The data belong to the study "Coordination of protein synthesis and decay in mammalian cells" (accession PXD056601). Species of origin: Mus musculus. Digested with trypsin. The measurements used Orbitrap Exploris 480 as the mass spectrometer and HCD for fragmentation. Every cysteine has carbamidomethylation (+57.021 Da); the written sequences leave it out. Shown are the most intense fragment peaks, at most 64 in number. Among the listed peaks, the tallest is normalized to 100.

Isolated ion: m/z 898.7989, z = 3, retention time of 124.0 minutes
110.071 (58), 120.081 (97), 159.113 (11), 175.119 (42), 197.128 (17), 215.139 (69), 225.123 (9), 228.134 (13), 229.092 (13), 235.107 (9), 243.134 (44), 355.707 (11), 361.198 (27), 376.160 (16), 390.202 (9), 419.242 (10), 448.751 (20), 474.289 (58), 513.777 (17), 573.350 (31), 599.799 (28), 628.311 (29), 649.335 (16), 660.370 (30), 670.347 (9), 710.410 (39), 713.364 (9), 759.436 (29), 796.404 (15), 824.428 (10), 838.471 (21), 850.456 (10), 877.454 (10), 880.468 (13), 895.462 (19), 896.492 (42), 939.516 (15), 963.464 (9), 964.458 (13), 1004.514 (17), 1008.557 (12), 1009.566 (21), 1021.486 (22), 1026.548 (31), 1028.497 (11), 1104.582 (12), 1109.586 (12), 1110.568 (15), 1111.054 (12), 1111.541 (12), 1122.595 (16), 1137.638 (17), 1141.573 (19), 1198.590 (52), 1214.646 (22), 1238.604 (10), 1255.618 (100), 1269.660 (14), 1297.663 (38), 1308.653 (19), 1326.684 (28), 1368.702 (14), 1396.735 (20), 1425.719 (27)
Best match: ELFSPLHALNFGIGGDSTQHVLWR (99%)
PTMs: none
Calculated mass: 2693.3714 Da
Error: +1.3 ppm
Explained intensity: 65%
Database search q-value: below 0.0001
Protein: Platelet-activating factor acetylhydrolase IB subunit alpha1 (Pafah1b3, Q61205)
Position in protein: 61-84
Protein's organism: Mus musculus
Precursor neutral mass: 2693.375 Da
Order taken from the database: E1-L2, P5-L6
Explained peaks:
| m/z | ion |
|---|---|
| 1255.618 | y11 |
| 120.081 | imm(F) |
| 215.139 | a2 |
| 110.071 | imm(H) |
| 1198.590 | y10 |
| 243.134 | b2 |
| 175.119 | y1 |
| 710.410 | y5 |
| 573.350 | y4 |
| 1026.548 | y8 |
| 628.311 | y11 2+ |
| 599.799 | y10 2+ |
| 1326.684 | b12 |
| 361.198 | y2 |
| 1425.719 | y13 |
| 838.471 | y6 |
| 895.462 | b8 |
| 1141.573 | y9 |
| 1004.514 | y18 2+ |
| 513.777 | y8 2+ |
| 1122.595 | b10 |
| 939.516 | y7 |
| 1368.702 | y12 |
| 1269.660 | b11 |
| 228.134 | internal LN |
| 1109.586 | y20 2+ |
| 1104.582 | b10-H2O |
| 1008.557 | b9 |
| 1111.054 | b21 2+ |
| 355.707 | y5 2+ |
| 877.454 | b8-H2O |
| 824.428 | b7 |
| 419.242 | internal PLHA |
| 235.107 | internal FS |
| 713.364 | y13 2+ |
| 390.202 | b3 |
| 225.123 | b2-H2O |